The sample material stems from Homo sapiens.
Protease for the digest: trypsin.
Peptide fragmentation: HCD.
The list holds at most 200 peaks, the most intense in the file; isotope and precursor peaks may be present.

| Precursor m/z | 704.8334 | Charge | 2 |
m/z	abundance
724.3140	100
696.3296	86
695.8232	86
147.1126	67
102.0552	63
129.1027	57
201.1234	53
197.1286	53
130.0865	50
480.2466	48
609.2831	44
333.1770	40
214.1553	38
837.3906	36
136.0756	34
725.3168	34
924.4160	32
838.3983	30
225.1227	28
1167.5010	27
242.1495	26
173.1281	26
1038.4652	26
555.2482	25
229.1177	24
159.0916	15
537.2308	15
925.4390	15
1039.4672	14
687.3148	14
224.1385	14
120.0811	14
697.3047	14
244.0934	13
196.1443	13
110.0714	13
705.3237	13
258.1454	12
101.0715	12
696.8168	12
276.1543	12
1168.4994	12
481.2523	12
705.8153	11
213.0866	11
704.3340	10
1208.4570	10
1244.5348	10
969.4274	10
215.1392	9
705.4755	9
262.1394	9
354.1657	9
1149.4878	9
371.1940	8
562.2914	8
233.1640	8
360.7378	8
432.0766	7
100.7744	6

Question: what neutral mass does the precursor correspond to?
Multiplying (m/z − 1.00728) by 2 gives a neutral mass of 1407.652 Da.

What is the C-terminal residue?
Lysine, written K.

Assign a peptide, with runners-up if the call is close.
QLENSLN(deam)EFGEK (0.99)

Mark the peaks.
101.0715 (a1); 102.0552 (imm(E)); 120.0811 (imm(F)); 129.1027 (y1-H2O); 130.0865 (y1-NH3); 147.1126 (y1); 173.1281 (internal SL-CO); 201.1234 (internal SL); 214.1553 (a2); 224.1385 (b2-H2O); 225.1227 (b2-NH3); 229.1177 (internal LN(deam)); 242.1495 (b2); 244.0934 (internal EN); 258.1454 (y2-H2O); 276.1543 (y2); 333.1770 (y3); 354.1657 (b3-NH3); 371.1940 (b3); 480.2466 (y4); 481.2523 (y4 isotope); 555.2482 (b5-NH3); 609.2831 (y5); 695.8232 (precursor-H2O++); 696.3296 (precursor-NH3++); 724.3140 (y6); 725.3168 (y6 isotope); 837.3906 (y7); 838.3983 (y7 isotope); 924.4160 (y8); 1038.4652 (y9); 1039.4672 (y9 isotope); 1149.4878 (y10-H2O); 1167.5010 (y10); 1168.4994 (y10 isotope); 1244.5348 (b11-H2O)

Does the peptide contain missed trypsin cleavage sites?
Count: 0.

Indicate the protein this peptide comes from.
Threonine--tRNA ligase 1, cytoplasmic (TARS1, P26639), residues 518 to 529.

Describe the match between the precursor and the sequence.
The m/z calculates to 704.8332, so the error is +0.3 ppm.